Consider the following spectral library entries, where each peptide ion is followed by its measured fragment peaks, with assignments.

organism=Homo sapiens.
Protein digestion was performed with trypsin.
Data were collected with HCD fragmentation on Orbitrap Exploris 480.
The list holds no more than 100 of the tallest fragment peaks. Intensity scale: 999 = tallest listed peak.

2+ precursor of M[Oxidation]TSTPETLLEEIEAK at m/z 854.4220
- (120.081 251)
- (129.066 97)
- (129.103 134) y1-H2O
- (136.076 83)
- (147.113 88) y1
- (157.098 178)
- (159.092 56)
- (171.076 58)
- (175.120 117)
- (183.509 46)
- (185.092 92) b2-CH4SO
- (185.164 45)
- (197.129 57)
- (200.139 70) y2-H2O
- (203.086 66)
- (205.064 55)
- (218.149 136) y2
- (221.095 281) a2
- (227.103 67) internal PE
- (228.135 105)
- (228.456 270)
- (228.487 185)
- (231.080 109) b2-H2O
- (244.136 46)
- (249.091 886) b2
- (249.123 75)
- (272.121 47) b3-CH4SO
- (293.511 49)
- (300.097 42)
- (318.112 94) b3-H2O
- (328.151 116) internal TPE
- (329.184 77) y3-H2O
- (336.121 73) b3
- (347.192 85) y3
- (355.156 52)
- (401.149 103)
- (414.628 55)
- (419.159 200) b4-H2O
- (441.234 73) internal PETL
- (485.251 52)
- (554.312 88)
- (567.122 53)
- (589.315 87) y5
- (607.271 55)
- (636.342 71) y11^2+
- (636.846 126)
- (718.360 148) y6
- (758.891 59)
- (812.408 216)
- (831.449 218) y7
- (839.391 62)
- (925.469 65)
- (944.529 138) y8
- (1045.584 195) y9
- (1054.529 114)
- (1099.583 55)
- (1125.552 59)
- (1271.668 999) y11
- (1372.717 157) y12
- (1459.743 196) y13
Estimated confidence: 0.99

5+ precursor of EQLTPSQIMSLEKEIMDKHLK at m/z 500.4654
- (120.081 711)
- (129.066 618)
- (129.102 999) y1-H2O
- (130.086 210) y1-NH3
- (131.071 122)
- (133.086 239)
- (136.075 496)
- (147.113 345) y1
- (157.097 159)
- (167.081 126)
- (169.134 531)
- (171.113 170)
- (173.128 344)
- (175.119 281)
- (187.145 205)
- (197.128 315)
- (198.088 95)
- (199.108 134)
- (201.124 313)
- (212.101 167)
- (214.156 197)
- (215.139 355)
- (216.099 275)
- (217.137 398)
- (226.082 126)
- (228.453 433)
- (228.486 441)
- (240.098 686) b2-H2O
- (240.134 257)
- (243.133 100)
- (245.132 98)
- (251.150 155)
- (258.108 306) b2
- (258.142 122)
- (260.197 237) y2
- (263.179 114) y4^2+
- (267.146 115)
- (276.140 116)
- (288.145 106)
- (288.203 171)
- (295.141 233) internal PSQ-H2O
- (308.161 128)
- (313.152 161) internal PSQ
- (325.186 202)
- (353.181 426) b3-H2O
- (371.192 236) b3
- (387.191 99)
- (397.255 276) y3
- (409.208 133)
- (424.212 121)
- (436.220 167)
- (454.227 639) b4-H2O
- (472.237 352) b4
- (490.939 321) y12^3+
- (491.267 100)
- (507.275 130) y8^2+
- (521.777 105)
- (525.349 408) y4
- (534.619 176) y13^3+
- (556.284 99)
- (569.296 104) b5
- (571.325 273) y9^2+
- (572.648 96)
- (607.313 185)
- (609.324 314)
- (625.316 98)
- (635.842 380) y10^2+
- (636.833 94)
- (640.375 296) y5
- (654.360 108)
- (662.848 134)
- (684.344 101)
- (692.385 245) y11^2+
- (693.371 135)
- (700.384 119)
- (706.385 200)
- (714.380 134)
- (718.342 125)
- (725.403 103)
- (726.894 138) y12-H2O^2+
- (728.379 122)
- (730.410 99)
- (735.900 989) y12^2+
- (737.379 141)
- (771.420 330) y6
- (772.439 164)
- (773.415 98)
- (792.414 239) y13-H2O^2+
- (792.926 129)
- (801.428 804) y13^2+
- (858.474 183)
- (867.423 103)
- (884.498 336) y7
- (885.481 193)
- (971.003 101)
- (995.518 110) y8-H2O
- (1013.542 387) y8
- (1014.563 154)
- (1141.641 117) y9
- (1172.096 99)
Estimated confidence: 0.99

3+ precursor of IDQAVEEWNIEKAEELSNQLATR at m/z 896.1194
- (120.081 382)
- (129.102 574)
- (136.076 368)
- (147.114 104)
- (159.092 175) imm(W)
- (175.119 343) y1
- (183.114 128)
- (200.104 234) internal QA
- (200.140 118) internal KA
- (201.125 255) a2
- (228.101 124)
- (228.135 130) internal NI
- (228.455 517)
- (228.488 400)
- (229.118 358) b2
- (233.130 90)
- (240.135 90)
- (244.094 327) internal DQ
- (246.147 107)
- (259.092 98) internal EE
- (276.167 167) y2
- (282.146 119)
- (299.173 274) internal QAV
- (301.129 142) internal WN
- (315.129 560) internal DQA
- (327.169 273)
- (343.126 112)
- (347.207 309) y3
- (357.177 771) b3
- (358.170 142)
- (410.201 93) b4-H2O
- (411.194 103) b4-NH3
- (414.201 292) internal DQAV
- (428.213 549) b4
- (460.291 206) y4
- (521.859 95)
- (527.286 163) b5
- (536.789 95)
- (537.293 264)
- (543.254 107) internal EWNI
- (559.223 128)
- (585.311 748)
- (585.812 999)
- (588.350 128) y5
- (615.273 88)
- (654.298 94)
- (662.821 88)
- (672.308 217)
- (678.875 90)
- (680.367 183) y12^2+
- (702.393 236) y6
- (724.390 125)
- (745.394 165)
- (771.395 127)
- (789.421 751) y7
- (814.416 167)
- (832.356 131)
- (834.207 107)
- (842.430 98)
- (858.452 148) y15^2+
- (858.966 195)
- (902.507 459) y8
- (936.455 96)
- (943.473 97)
- (951.499 288) y16^2+
- (951.990 366)
- (975.510 100)
- (976.528 97)
- (1007.511 119) y17-NH3^2+
- (1016.025 193) y17^2+
- (1016.519 294) y17^2+ M+1
- (1020.546 121)
- (1031.546 474) y9
- (1032.568 220)
- (1071.537 165) y18-H2O^2+
- (1072.570 287)
- (1080.541 755) y18^2+
- (1081.023 761)
- (1121.559 130) y19-NH3^2+
- (1130.064 452) y19^2+
- (1133.564 301)
- (1160.588 480) y10
- (1161.609 259)
- (1165.586 382) y20^2+
- (1166.613 207)
- (1169.616 562)
- (1170.610 655)
- (1171.630 212)
- (1172.147 172)
- (1221.109 141) y21-NH3^2+
- (1229.613 182) y21^2+
- (1231.631 772) y11
- (1232.618 438)
- (1233.646 176)
- (1247.651 145)
- (1287.157 289)
- (1287.641 218)
- (1359.743 298) y12
- (1488.771 522) y13
- (1601.849 111) y14
Estimated confidence: 0.99